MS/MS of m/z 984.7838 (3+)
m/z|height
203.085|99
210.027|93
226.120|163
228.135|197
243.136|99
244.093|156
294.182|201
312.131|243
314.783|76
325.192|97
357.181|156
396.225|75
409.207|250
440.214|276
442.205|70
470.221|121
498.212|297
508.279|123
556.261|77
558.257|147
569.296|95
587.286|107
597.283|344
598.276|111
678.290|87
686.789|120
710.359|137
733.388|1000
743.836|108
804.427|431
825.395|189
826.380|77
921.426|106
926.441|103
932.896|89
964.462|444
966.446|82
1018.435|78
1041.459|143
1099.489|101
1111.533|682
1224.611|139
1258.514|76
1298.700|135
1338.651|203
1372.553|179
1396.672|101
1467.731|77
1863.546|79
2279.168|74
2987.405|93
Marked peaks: y_6 733.39 | y_9 1111.53 | y_8 964.46 | y_7 804.43 | b_5 597.28 | b_4 498.21 | internal PQVD 440.21 | y_3 409.21 | b_3 312.13 | y_11 1338.65 | y_2 294.18 | internal NL 228.14 | b_7 825.40 | b_12 1372.55 | internal PQ 226.12 | internal EN 244.09 | b_9 1041.46 | y_10 1224.61 | b_6 710.36 | y_4 508.28 | b_12^2+ 686.79 | internal PQVDF 587.29 | b_16^2+ 921.43 | b_8 926.44 | internal LE 243.14 | y_9^2+ 556.26 | b_11 1258.51 | internal APQV 396.23
Peptide: SSHWVLDTDGC(+57.02)NLENIFC(+57.02)APQVDFK, probability 0.99
Precursor error: +2.6 ppm | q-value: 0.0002 | Precursor neutral mass: 2951.330 Da | Order not fixed by the main ion series: S1-H3, G10-C11, L13-E14, P20-Q21, F24-K25

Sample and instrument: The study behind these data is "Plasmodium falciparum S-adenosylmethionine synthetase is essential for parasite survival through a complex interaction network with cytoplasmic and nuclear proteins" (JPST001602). Sample details: organism: Plasmodium falciparum; strain: NF54; extract: streptavidin pull-down of biotinylated proteins; method: nanoLC-MS/MS Orbitrap Exploris 480 DDA positive mode. Enzyme used for proteolysis: trypsin. The fragmentation method was HCD.